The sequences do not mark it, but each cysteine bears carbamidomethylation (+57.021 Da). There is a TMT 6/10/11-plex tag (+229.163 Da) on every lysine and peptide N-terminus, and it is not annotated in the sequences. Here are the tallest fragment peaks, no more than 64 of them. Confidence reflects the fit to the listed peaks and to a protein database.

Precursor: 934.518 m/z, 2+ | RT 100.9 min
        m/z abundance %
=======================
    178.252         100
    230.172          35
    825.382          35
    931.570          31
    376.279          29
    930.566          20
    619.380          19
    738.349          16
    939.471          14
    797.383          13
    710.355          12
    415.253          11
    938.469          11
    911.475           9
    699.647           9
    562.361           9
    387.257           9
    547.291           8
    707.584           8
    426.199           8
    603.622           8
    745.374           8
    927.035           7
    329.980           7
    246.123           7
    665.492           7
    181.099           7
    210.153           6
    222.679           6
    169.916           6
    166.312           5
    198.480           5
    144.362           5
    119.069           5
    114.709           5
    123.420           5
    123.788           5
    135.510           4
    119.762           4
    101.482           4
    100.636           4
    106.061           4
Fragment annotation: y1 (376.279), y2 (562.361), y3 (619.380), y6 (930.566), b2 (415.253), b4 (738.349), b5 (825.382), b6 (938.469), a2 (387.257), a3 (547.291), a4 (710.355), a5 (797.383), tag ion (230.172)
Best hit: GQCYSIPTLGWK 0.99
PTMs: only the fixed ones
Elemental formula: C80[13C]8H136N18[15N]2O22S
Calculated monoisotopic mass: 1867.0068 Da
Organism: Desulfitobacterium hafniense
Observed mass: 1867.021 Da
Order not fixed by the main ion series: G1-Q2, C3-Y4, P7-L9

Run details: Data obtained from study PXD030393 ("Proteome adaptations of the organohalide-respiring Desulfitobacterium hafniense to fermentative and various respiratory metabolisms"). The sample was taken from Desulfitobacterium hafniense DCB-2. Experimental condition: strain: DCB-2; material: cells; extract: OFF-Gel peptide fraction; fraction: 12. Digestion of the proteins employed trypsin. The instrument in this experiment was Orbitrap Fusion Lumos; ions were fragmented by HCD.